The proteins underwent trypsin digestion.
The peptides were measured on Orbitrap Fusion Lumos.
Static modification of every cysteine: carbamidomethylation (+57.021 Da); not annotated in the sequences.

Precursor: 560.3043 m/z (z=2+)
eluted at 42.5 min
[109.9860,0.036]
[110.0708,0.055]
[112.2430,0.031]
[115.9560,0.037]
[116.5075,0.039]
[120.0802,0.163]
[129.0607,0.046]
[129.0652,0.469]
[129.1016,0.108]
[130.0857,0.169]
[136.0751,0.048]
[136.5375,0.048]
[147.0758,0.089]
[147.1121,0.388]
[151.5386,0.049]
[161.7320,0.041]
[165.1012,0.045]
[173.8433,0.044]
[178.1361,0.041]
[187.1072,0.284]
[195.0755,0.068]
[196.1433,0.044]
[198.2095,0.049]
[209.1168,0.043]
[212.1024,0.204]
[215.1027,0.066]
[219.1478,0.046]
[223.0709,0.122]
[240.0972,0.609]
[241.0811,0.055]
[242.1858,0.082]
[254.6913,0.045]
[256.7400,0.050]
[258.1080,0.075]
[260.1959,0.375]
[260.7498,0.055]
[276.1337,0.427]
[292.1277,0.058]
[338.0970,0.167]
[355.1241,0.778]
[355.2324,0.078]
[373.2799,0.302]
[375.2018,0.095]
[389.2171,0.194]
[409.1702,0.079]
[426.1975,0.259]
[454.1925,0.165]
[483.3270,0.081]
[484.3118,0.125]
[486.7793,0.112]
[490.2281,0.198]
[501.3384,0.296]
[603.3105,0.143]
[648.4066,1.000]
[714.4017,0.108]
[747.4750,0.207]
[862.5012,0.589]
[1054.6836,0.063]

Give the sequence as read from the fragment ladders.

Converting the precursor at m/z 560.3043 (2+) to neutral mass gives 1118.594 Da.

y series read C-terminus first; origin at water plus a proton (19.018):
y1 147.1121: +128.0943 = K
y2 260.1959: +113.0838 = L/I
y3 373.2799: +113.0840 = L/I
y4 501.3384: +128.0585 = Q
y5 648.4066: +147.0682 = F
y6 747.4750: +99.0684 = V
y7 862.5012: +115.0262 = D
Final y -> MH+: 257.10 = tentatively A + W, or C(+57.02) + P, or E + Q, order unknown

The steps fix [gap 257.10]DVFQLLK, where a mass stands for residues that they leave open. L is written for L/I.

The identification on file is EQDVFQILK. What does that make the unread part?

257.10 = EQ (calculated 257.101)
The peptide's calculated mass is 1118.597 Da.

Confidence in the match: almost certain
Peak labels:
| m/z | ion |
|---|---|
| 147.1121 | y1 |
| 260.1959 | y2 |
| 373.2799 | y3 |
| 501.3384 | y4 |
| 648.4066 | y5 |
| 747.4750 | y6 |
| 862.5012 | y7 |
| 258.1080 | b2 |
| 129.1016 | y1-H2O |
| 130.0857 | y1-NH3 |
| 242.1858 | y2-H2O |
| 483.3270 | y4-H2O |
| 484.3118 | y4-NH3 |
| 486.7793 | y8-H2O^2 |
| 240.0972 | b2-H2O |
| 241.0811 | b2-NH3 |
| 355.1241 | b3-H2O |
| 454.1925 | b4-H2O |
| 187.1072 | internal DV-CO |
| 215.1027 | internal DV |
| 276.1337 | internal FQ |
| 355.2324 | internal QIL |
| 375.2018 | internal VFQ |
| 389.2171 | internal FQI |
| 490.2281 | internal QDVF |
| 120.0802 | Imm-F |